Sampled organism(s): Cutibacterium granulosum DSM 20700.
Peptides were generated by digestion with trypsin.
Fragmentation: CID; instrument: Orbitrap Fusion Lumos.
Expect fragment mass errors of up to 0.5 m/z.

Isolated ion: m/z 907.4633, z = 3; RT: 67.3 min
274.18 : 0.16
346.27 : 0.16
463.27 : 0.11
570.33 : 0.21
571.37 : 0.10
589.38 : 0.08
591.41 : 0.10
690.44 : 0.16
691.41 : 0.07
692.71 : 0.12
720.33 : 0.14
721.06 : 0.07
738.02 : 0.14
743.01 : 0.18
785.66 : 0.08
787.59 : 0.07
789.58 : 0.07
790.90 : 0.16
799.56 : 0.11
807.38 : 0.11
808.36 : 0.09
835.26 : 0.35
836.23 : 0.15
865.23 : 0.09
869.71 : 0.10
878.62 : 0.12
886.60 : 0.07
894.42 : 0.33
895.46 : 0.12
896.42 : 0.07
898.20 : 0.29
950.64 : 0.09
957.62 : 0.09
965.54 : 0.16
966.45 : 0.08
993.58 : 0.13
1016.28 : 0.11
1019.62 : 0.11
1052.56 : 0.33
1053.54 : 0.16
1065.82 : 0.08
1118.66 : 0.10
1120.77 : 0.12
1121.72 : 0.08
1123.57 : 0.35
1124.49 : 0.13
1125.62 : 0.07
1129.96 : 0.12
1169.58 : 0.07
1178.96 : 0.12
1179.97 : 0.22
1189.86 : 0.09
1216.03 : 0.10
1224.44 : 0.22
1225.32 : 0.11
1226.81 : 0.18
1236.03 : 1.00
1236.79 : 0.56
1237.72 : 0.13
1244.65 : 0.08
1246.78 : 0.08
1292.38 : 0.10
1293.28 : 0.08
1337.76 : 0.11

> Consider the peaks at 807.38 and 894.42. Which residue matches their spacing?
The gap amounts to 87.04; the matching residue is serine (S) at residue mass 87.03.

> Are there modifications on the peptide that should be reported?
No modification to report.

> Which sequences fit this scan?
HILVQVVDDVAGHTLASASSMEADVR (confidence 99%)

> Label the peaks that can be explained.
| m/z | ion |
|---|---|
| 274.18 | y2 |
| 589.38 | y5 |
| 720.33 | y6 |
| 807.38 | y7 |
| 894.42 | y8 |
| 965.54 | y9 |
| 1052.56 | y10 |
| 1123.57 | y11 |
| 1337.76 | y13 |
| 738.02 | y14²⁺ |
| 1016.28 | y20²⁺ |
| 1065.82 | y21²⁺ |
| 1129.96 | y22²⁺ |
| 1178.96 | y23²⁺ |
| 1236.03 | y24²⁺ |
| 1292.38 | y25²⁺ |
| 463.27 | b4 |
| 591.41 | b5 |
| 690.44 | b6 |
| 789.58 | b7 |
| 1019.62 | b9 |
| 1118.66 | b10 |
| 1246.78 | b12 |
| 692.71 | b13²⁺ |
| 743.01 | b14²⁺ |
| 799.56 | b15²⁺ |
| 835.26 | b16²⁺ |
| 878.62 | b17²⁺ |
| 1224.44 | b24²⁺ |
| 1226.81 | y24-H2O²⁺ |
| 886.60 | b8-H2O |
| 869.71 | b17-H2O²⁺ |
| 957.62 | b19²⁺ or y19-H2O²⁺ |
| 691.41 | b6 isotope |
| 895.46 | y8 isotope |
| 1053.54 | y10 isotope |
| 1124.49 | y11 isotope |

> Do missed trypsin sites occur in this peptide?
It has none.

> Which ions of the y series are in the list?
y2, y5, y6, y7, y8, y9, y10, y11, y13, y14, y20, y21, y22, y23, y24 and y25.

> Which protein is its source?
Large ribosomal subunit protein uL18 (rplR, U1F7Y6), residues 46 to 71.

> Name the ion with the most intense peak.
m/z 1236.03: y24²⁺, the last 24 residues (LVQVVDDVAGHTLASASSMEADVR), charge 2+.